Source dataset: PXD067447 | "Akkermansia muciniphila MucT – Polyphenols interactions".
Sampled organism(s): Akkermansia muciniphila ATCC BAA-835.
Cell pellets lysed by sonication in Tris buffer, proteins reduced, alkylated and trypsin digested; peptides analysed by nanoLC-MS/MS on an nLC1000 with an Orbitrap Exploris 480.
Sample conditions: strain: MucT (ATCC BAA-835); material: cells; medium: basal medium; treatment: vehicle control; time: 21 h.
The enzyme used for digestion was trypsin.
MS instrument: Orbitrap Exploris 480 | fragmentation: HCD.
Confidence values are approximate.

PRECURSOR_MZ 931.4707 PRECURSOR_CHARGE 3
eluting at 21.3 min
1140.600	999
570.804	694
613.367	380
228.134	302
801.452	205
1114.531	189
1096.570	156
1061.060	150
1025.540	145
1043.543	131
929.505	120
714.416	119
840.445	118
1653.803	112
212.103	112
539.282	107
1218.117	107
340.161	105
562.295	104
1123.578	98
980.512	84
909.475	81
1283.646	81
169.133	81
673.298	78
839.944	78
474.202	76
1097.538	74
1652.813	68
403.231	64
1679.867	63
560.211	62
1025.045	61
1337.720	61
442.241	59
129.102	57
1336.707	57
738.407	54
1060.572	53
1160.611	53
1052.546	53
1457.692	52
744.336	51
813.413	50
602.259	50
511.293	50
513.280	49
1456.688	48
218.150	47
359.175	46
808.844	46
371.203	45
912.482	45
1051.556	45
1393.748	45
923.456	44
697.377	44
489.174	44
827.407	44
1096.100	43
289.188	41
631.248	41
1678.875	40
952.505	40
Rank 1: INMDQAAGNKAPSTGPVPNQSTPLNAAK, 0.99
Mods: none
Formula: C117H194N36O41S
Monoisotopic mass: 2791.3923 Da
Protein's organism: Akkermansia muciniphila
Neutral mass: 2791.390 Da
Peaks accounted for: 1140.600 [y11], 570.804 [y11^2], 613.367 [y6], 228.134 [b2], 801.452 [y8], 1114.531 [b11], 1025.540 [y10-H2O], 1043.543 [y10], 929.505 [y9], 714.416 [y7], 840.445 [y17^2 isotope], 1653.803 [b17 isotope], 212.103 [int(PN)], 539.282 [int(PSTGPV)], 340.161 [int(PNQ)], 562.295 [y11-NH3^2], 1123.578 [y11-NH3], 673.298 [b6], 839.944 [y17^2], 474.202 [b4], 1652.813 [b17], 403.231 [y4], 1679.867 [y17 isotope], 1025.045 [y21^2], 129.102 [y1-H2O], 1457.692 [b15 isotope], 744.336 [b7], 602.259 [b5], 1456.688 [b15], 218.150 [y2], 359.175 [b3], 371.203 [int(AGNK)], 912.482 [y9-NH3], 1051.556 [y22-H2O^2], 1393.748 [y14], 923.456 [b19-H2O^2], 697.377 [y14^2], 489.174 [int(NMDQ)], 289.188 [y3], 1678.875 [y17]